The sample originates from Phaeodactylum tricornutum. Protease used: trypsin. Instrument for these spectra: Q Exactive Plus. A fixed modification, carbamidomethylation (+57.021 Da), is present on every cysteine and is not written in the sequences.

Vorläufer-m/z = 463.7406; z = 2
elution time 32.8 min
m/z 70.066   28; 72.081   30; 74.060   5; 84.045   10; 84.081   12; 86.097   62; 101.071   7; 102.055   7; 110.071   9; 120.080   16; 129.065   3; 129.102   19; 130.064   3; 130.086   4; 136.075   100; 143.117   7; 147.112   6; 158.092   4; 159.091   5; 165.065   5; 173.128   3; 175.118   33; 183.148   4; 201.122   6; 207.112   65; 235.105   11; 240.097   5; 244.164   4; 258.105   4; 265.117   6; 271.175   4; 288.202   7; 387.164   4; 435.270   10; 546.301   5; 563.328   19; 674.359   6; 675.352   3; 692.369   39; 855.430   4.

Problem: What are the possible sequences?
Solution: AYEQFIR (confidence 99%)

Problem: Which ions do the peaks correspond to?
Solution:
84.045: immonium E-H2O
86.097: immonium L/I
101.071: immonium Q
102.055: immonium E
120.080: immonium F
136.075: immonium Y
158.092: y1-NH3
175.118: y1
207.112: a2
235.105: b2
240.097: int(EQ-H2O)
258.105: int(EQ)
271.175: y2-NH3
288.202: y2
435.270: y3
546.301: y4-NH3
563.328: y4
674.359: y5-H2O
692.369: y5
855.430: y6

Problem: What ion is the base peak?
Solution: Peak m/z 136.075 -> immonium Y: the immonium ion of tyrosine.